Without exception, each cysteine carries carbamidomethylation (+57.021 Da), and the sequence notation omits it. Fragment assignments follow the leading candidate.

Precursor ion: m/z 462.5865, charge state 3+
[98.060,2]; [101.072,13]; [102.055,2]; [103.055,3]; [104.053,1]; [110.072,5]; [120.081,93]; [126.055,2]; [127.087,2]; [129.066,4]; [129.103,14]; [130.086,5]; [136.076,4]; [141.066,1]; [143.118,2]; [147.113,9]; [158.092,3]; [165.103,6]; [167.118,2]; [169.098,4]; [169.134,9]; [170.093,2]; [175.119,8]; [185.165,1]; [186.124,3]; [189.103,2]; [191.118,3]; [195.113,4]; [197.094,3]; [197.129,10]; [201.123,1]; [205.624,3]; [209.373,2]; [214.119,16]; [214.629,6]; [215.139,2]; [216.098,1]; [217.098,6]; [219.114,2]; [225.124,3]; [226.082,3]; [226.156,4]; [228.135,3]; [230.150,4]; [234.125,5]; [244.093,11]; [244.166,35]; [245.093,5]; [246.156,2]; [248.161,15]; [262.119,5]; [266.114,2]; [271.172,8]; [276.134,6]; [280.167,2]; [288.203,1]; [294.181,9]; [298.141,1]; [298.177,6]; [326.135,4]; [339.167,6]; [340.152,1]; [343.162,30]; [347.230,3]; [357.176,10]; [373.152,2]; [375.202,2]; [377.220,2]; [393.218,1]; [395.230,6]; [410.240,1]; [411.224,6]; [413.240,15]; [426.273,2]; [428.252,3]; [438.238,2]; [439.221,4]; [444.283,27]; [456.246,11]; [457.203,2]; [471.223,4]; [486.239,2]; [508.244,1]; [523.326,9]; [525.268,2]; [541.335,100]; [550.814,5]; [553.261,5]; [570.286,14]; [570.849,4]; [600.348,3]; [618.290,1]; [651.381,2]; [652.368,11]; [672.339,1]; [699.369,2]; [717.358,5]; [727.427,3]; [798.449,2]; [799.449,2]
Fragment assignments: 147.11 y1, 248.16 y2, 347.23 y3, 444.28 y4, 541.34 y5, 271.17 y5²⁺, 214.12 b2, 343.16 b3, 456.25 b4, 570.29 b5, 717.36 b6, 129.10 y1-H2O, 130.09 y1-NH3, 230.15 y2-H2O, 426.27 y4-H2O, 523.33 y5-H2O, 651.38 y6-H2O, 652.37 y6-NH3, 798.45 y7-H2O, 197.09 b2-NH3, 326.14 b3-NH3, 438.24 b4-H2O, 439.22 b4-NH3, 553.26 b5-NH3, 186.12 a2, 428.25 a4, 167.12 int PP-CO, 169.13 int PV-CO, 195.11 int PP, 197.13 int PV, 201.12 int VT, 216.10 int NE-CO, 226.08 int NE-H2O, 228.14 int IN, 234.13 int NF-CO, 244.09 int NE, 262.12 int NF, 276.13 int FQ, 280.17 int PVT-H2O, 294.18 int PPV, 298.18 int PVT, 339.17 int NEI-H2O, 357.18 int NEI, 375.20 int INF, 395.23 int PPVT, 471.22 int NEIN, 101.07 immonium Q, 102.06 immonium E, 120.08 immonium F
Proposed peptide: VNEINFQPPVTK (confidence 99%)
Modifications: none | Calculated monoisotopic mass: 1384.7351 Da | Explained intensity: 74% | Bond coverage: 10 of 11 | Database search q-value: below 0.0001 | Neutral mass: 1384.738 Da | Residues the ladder does not order: V1-N2

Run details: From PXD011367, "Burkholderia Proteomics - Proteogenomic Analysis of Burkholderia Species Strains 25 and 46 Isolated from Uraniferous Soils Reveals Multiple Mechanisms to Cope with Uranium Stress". The sample derives from Burkholderia sp. H5.7(2011). The sample: strain: SRS-46; genome: SAMN08567954; material: cells; treatment: untreated (no uranium); dose: 0 µM uranium; time: 1 day; medium: 4 M medium with 0.04% yeast extract. The peptides result from digestion with trypsin. For these measurements the instrument was Q Exactive.